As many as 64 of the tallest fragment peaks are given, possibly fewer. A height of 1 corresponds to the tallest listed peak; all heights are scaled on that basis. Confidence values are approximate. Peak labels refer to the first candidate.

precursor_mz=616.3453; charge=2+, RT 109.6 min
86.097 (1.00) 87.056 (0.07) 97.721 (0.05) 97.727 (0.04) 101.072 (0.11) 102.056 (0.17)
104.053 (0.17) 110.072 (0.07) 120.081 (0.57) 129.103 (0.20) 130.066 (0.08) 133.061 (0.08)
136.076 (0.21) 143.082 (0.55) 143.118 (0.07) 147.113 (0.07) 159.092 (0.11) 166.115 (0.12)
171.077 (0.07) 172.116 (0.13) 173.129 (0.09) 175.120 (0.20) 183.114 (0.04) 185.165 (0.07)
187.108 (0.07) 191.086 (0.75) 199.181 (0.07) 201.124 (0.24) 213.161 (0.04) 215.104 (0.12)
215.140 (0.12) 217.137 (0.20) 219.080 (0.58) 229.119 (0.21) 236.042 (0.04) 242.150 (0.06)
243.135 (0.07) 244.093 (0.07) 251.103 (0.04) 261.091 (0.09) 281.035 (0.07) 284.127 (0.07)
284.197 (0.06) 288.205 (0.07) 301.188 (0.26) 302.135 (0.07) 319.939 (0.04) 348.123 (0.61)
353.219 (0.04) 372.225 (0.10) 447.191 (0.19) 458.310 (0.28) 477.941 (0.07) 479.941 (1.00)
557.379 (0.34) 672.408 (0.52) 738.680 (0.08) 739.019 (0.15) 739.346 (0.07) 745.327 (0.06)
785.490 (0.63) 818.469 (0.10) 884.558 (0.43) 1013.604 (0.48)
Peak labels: 86.097 (immonium L/I), 191.086 (a2), 785.490 (y7), 348.123 (b3), 219.080 (b2), 672.408 (y6), 1013.604 (y9), 884.558 (y8), 557.379 (y5), 458.310 (y4), 201.124 (internal EV-28), 229.119 (internal EV), 175.120 (y1), 447.191 (b4), 104.053 (immonium M), 102.056 (immonium E), 215.104 (internal DV), 261.091 (internal ME), 185.165 (internal VI-28), 187.108 (internal DV-28), 288.205 (y2), 284.197 (internal GLL), 213.161 (internal VI)
Plausible peptides:
#1 SMEVIDVGLLR (confidence 99%)
Mass error: +9.6 ppm
Cleavages seen: 8 of 10
Protein match: Vesicle-fusing ATPase (NEMVEDRAFT_v1g171134, A7SJ74)
Position in protein: 151-161
Measured neutral mass: 1230.676 Da

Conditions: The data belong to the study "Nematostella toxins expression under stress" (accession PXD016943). Sample origin: Nematostella vectensis. The study asks how abiotic stress affects venom (toxin) production in the sea anemone Nematostella vectensis from populations along a latitudinal cline. For proteomics, female polyps from a Massachusetts and a North Carolina population were exposed to a combined stress (heat, salinity, UV) or kept at control conditions, and their proteomes were compared by label-free quantification, with control and stress samples run in pairs and technical triplicates. Conditions of this sample: material: whole polyps (3 females pooled); strain: North Carolina population; treatment: control (20 °C, normal conditions). The digesting enzyme was trypsin. How were the spectra acquired? On Q Exactive, using HCD.